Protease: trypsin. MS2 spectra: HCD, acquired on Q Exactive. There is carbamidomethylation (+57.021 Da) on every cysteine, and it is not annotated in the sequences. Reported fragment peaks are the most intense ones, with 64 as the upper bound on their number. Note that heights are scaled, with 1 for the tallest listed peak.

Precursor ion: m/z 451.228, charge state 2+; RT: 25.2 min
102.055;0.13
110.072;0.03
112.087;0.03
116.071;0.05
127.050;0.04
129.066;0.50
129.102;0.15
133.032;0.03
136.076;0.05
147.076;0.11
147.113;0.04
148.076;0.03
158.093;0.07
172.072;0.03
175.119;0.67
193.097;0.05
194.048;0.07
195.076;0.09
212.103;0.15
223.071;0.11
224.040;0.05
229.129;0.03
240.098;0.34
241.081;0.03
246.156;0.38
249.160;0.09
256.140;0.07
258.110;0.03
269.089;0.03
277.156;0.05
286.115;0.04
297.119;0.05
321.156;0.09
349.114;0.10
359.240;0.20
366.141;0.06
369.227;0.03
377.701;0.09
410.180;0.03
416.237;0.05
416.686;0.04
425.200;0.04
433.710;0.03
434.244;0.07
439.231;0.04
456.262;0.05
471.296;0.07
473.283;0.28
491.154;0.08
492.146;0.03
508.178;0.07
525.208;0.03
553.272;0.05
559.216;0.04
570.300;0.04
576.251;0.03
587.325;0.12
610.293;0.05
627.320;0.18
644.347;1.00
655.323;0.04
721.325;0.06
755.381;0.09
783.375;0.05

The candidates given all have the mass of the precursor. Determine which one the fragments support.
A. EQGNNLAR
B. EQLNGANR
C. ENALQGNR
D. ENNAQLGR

Answer: A
Totals of matched b and y ions: 7 for A, 3 for B, 2 for C and 2 for D.

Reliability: 99%
Peaks accounted for: 102.06 [a1], 112.09 [Imm-R-NH3], 158.09 [y1-NH3], 172.07 [internal-GN], 175.12 [y1], 229.13 [y2-NH3], 240.10 [b2-H2O], 241.08 [b2-NH3], 246.16 [y2], 258.11 [b2], 286.12 [internal-GNN], 297.12 [b3-H2O], 359.24 [y3], 456.26 [y4-NH3], 473.28 [y4], 525.21 [b5-H2O], 570.30 [y5-NH3], 587.33 [y5], 627.32 [y6-NH3], 644.35 [y6], 755.38 [y7-NH3]